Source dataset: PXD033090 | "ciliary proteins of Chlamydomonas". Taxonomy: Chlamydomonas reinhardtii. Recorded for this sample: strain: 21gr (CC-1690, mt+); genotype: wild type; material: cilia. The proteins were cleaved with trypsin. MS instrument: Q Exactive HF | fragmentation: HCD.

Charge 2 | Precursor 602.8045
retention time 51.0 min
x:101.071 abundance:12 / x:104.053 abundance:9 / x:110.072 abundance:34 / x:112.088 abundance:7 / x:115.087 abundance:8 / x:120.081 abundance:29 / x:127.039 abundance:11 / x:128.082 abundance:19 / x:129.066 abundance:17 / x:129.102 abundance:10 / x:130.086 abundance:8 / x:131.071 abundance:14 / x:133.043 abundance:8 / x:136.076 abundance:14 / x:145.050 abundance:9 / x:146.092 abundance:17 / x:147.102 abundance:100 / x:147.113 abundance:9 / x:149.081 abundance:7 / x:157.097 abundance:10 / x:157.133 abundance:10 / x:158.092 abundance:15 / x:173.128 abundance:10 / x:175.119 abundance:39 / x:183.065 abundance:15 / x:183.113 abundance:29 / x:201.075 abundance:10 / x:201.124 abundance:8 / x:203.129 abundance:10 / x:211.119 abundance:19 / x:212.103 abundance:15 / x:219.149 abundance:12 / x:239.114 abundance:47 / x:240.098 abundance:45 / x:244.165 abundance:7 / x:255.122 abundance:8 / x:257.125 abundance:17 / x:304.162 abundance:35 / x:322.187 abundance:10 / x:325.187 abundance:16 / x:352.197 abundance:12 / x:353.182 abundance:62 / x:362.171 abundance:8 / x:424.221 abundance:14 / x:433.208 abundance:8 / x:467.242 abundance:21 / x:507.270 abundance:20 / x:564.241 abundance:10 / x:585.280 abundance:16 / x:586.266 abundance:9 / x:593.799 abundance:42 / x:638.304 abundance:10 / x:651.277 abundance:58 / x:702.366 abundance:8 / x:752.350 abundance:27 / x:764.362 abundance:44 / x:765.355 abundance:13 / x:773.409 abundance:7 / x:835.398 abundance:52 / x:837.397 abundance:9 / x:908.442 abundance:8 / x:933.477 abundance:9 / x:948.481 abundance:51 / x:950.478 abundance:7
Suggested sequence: QQLALSMEER
Conf.: 0.99
Formula: C49H85N15O18S | Intensity explained: 50% | Bonds covered: 8 of 9 | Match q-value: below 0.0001 | Neutral mass: 1203.594 Da | Stretches of unproven order: none
Annotated peaks: 175.12: y(1), 304.16: y(2), 433.21: y(3), 564.24: y(4), 651.28: y(5), 764.36: y(6), 835.40: y(7), 948.48: y(8), 257.13: b(2), 158.09: y(1)-NH3, 239.11: b(2)-H2O, 240.10: b(2)-NH3, 352.20: b(3)-H2O, 353.18: b(3)-NH3, 424.22: b(4)-NH3, 101.07: a(1), 593.80: prec-H2O²⁺, 173.13: int(LS-CO), 183.11: int(LS-H2O), 201.12: int(LS), 104.05: Imm-M, 112.09: Imm-R-NH3